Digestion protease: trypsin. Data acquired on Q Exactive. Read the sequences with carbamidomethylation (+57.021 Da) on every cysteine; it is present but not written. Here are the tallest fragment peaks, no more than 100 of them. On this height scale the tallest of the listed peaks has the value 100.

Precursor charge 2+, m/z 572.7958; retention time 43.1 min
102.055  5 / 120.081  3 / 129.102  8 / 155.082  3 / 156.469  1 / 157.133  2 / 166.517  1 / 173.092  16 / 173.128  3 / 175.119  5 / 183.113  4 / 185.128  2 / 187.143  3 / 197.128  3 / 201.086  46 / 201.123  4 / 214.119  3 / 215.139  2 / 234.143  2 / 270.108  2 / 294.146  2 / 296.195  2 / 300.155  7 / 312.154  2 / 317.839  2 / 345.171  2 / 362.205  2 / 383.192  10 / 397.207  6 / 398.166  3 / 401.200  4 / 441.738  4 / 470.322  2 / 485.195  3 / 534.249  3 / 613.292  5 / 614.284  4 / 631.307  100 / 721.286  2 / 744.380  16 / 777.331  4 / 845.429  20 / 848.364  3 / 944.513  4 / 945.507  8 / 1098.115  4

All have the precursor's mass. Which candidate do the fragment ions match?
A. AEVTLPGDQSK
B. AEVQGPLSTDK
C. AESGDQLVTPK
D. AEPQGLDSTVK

A fits best.

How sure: confident, 99%
Fragment matches: 631.31 [y6], 201.09 [b2], 845.43 [y8], 173.09 [a2], 744.38 [y7], 383.19 [b4-H2O], 129.10 [y1-H2O], 300.16 [b3], 613.29 [y6-H2O], 102.06 [imm E], 401.20 [b4], 201.12 [internal-VT], 944.51 [y9], 614.28 [y6-NH3], 183.11 [internal-VT-H2O], 173.13 [internal-VT-CO], 197.13 [internal-TL-H2O], 155.08 [internal-PG], 398.17 [internal-PGDQ], 485.20 [internal-PGDQS], 534.25 [y5], 187.14 [internal-TL-CO], 362.21 [y3], 270.11 [internal-PGD], 345.17 [y3-NH3], 234.14 [y2], 215.14 [internal-TL]